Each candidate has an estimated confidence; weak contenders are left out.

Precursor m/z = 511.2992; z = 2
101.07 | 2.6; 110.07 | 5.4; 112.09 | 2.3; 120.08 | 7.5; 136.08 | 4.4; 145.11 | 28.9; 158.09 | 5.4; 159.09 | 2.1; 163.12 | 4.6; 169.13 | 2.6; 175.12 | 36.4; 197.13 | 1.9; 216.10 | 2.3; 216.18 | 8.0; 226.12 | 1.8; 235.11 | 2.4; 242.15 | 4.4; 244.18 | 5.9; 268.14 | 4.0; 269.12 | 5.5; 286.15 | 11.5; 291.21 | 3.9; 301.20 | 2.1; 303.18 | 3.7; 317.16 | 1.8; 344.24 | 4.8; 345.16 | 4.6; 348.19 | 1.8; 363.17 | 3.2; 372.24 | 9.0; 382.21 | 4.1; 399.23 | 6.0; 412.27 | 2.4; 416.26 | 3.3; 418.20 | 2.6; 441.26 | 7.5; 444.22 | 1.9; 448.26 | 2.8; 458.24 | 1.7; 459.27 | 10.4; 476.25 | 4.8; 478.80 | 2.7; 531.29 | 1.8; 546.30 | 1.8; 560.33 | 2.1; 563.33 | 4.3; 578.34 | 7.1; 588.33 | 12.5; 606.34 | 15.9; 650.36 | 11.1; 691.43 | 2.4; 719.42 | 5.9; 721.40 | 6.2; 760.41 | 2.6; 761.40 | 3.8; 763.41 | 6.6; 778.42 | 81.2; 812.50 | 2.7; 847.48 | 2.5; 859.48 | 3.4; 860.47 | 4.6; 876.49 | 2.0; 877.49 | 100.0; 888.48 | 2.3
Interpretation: (itraq4)-VGASFLQR (confidence 99%)
Modifications: an iTRAQ 4-plex tag on the N-terminus | Formula: C43[13C]3H76N13[15N]O12 | Monoisotopic mass: 1020.5838 Da | Precursor mass error: +0.0 ppm | Cleavages seen: 7 of 7 | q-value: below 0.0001 | Precursor neutral mass: 1020.584 Da
Fragment assignments:
y7+: 778.42
y1+: 175.12
cleaved tag: 145.11
b5+: 606.34
b5-H2O+: 588.33
y2-NH3+: 286.15
y5+: 650.36
b4+: 459.27
b3+: 372.24
a1+: 216.18
immonium F: 120.08
b4-H2O+: 441.26
a5+: 578.34
y6+: 721.40
y3-NH3+: 399.23
b1+: 244.18
b6+: 719.42
y1-NH3+: 158.09
a3+: 344.24
int(SFLQ): 476.25
int(LQ): 242.15
y4+: 563.33
y7-NH3+: 761.40
y2+: 303.18
y3+: 416.26
int(GASF): 363.17
y7-H2O+: 760.41
immonium Q: 101.07
b7+: 847.48
int(SF): 235.11
a6+: 691.43
immonium R-NH3: 112.09
int(GAS): 216.10
b2+: 301.20
y4-NH3+: 546.30
int(SFL): 348.19

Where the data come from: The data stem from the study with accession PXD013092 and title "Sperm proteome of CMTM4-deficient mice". Sample organism: Mus musculus. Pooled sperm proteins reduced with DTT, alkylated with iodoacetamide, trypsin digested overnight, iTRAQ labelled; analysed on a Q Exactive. The sample: material: sperm; itraq mix: Cmtm4 knockout and wild type. Cleavage enzyme: trypsin. Spectra from Q Exactive.